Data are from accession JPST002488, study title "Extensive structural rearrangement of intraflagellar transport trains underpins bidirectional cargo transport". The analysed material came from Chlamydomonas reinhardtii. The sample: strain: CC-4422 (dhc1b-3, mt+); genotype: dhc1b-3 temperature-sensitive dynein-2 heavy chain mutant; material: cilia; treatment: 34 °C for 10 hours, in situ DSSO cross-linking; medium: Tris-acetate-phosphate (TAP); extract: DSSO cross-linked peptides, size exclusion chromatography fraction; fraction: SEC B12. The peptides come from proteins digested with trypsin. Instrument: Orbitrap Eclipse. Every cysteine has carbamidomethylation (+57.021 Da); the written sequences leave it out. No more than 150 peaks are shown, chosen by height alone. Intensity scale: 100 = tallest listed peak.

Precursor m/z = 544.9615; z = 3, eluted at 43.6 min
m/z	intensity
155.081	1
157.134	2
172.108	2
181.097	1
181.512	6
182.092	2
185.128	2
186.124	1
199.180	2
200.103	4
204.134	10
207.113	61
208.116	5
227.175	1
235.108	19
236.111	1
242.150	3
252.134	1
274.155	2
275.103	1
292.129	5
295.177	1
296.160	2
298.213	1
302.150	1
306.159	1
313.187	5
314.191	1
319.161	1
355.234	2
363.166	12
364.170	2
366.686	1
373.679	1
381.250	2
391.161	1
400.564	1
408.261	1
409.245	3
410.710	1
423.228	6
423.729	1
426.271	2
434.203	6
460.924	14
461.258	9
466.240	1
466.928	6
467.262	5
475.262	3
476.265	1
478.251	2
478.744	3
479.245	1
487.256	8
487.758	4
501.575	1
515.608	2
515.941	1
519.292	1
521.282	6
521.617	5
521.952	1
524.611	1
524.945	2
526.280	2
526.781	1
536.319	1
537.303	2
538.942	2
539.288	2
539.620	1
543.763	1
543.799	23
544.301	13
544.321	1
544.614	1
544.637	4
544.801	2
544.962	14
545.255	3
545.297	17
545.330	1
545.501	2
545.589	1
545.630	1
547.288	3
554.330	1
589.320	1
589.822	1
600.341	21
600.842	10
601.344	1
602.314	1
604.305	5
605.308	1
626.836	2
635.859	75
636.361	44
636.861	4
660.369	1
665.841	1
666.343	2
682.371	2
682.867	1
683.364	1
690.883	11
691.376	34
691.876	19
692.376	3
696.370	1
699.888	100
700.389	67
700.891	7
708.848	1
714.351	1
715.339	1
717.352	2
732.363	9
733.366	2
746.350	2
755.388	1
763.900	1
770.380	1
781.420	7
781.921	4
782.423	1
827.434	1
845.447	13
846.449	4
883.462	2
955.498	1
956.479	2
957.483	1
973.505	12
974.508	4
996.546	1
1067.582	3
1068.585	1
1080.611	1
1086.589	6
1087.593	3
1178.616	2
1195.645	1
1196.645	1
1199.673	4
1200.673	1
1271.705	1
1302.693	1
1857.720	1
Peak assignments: 157.13: int(AL-CO), 172.11: int(QA-CO), 185.13: int(AL), 186.12: y2-H2O, 199.18: int(LL-CO), 200.10: int(QA), 204.13: y2, 207.11: a2, 208.12: a2 M+1, 227.18: int(LL), 235.11: b2, 236.11: b2 M+1, 242.15: int(LQ), 292.13: int(YQ), 298.21: int(ALL), 313.19: int(QAL), 314.19: int(QAL) M+1, 319.16: y3, 355.23: int(LLQ), 363.17: b3, 364.17: b3 M+1, 366.69: y6²⁺, 423.23: y7²⁺, 423.73: y7²⁺ M+1, 426.27: int(QALL), 434.20: b4, 466.93: y12³⁺, 467.26: y12³⁺ M+1, 475.26: y4, 476.27: y4 M+1, 478.25: y8-H2O²⁺, 478.74: y8-NH3²⁺, 479.25: y8-NH3²⁺ M+1, 487.26: y8²⁺, 487.76: y8²⁺ M+1, 519.29: a5, 521.28: y13³⁺, 521.62: y13³⁺ M+1, 521.95: y13³⁺ M+2, 539.29: p-NH3³⁺, 539.62: p-NH3³⁺ M+1, 544.96: p³⁺, 545.30: p³⁺ M+1, 547.29: b5, 600.34: y10²⁺, 600.84: y10²⁺ M+1, 601.34: y10²⁺ M+2, 604.31: y5, 605.31: y5 M+1, 635.86: y11²⁺, 636.36: y11²⁺ M+1, 636.86: y11²⁺ M+2, 660.37: b6, 690.88: y12-H2O²⁺, 691.38: y12-NH3²⁺, 691.88: y12-NH3²⁺ M+1, 692.38: y12-NH3²⁺ M+2, 699.89: y12²⁺, 700.39: y12²⁺ M+1, 700.89: y12²⁺ M+2, 714.35: y6-H2O, 715.34: y6-NH3, 732.36: y6, 733.37: y6 M+1, 781.42: y13²⁺, 781.92: y13²⁺ M+1, 782.42: y13²⁺ M+2, 827.43: y7-H2O, 845.45: y7, 846.45: y7 M+1, 955.50: y8-H2O, 956.48: y8-NH3, 957.48: y8-NH3 M+1, 973.51: y8, 974.51: y8 M+1, 1086.59: y9, 1087.59: y9 M+1, 1199.67: y10, 1200.67: y10 M+1
Putative IDs:
- AYQALLQLQERDGK [almost certain, 99%]
Mods: none; Molecular formula: C71H117N21O23; Theoretical neutral mass: 1631.8631 Da; Error: -0.3 ppm; Share of listed intensity explained: 82%; Backbone bonds with an ion: 12 of 13; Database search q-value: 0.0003; Protein: Phototropin (PHOT, Q8LPD9); Residues: 385-398; Species: Chlamydomonas reinhardtii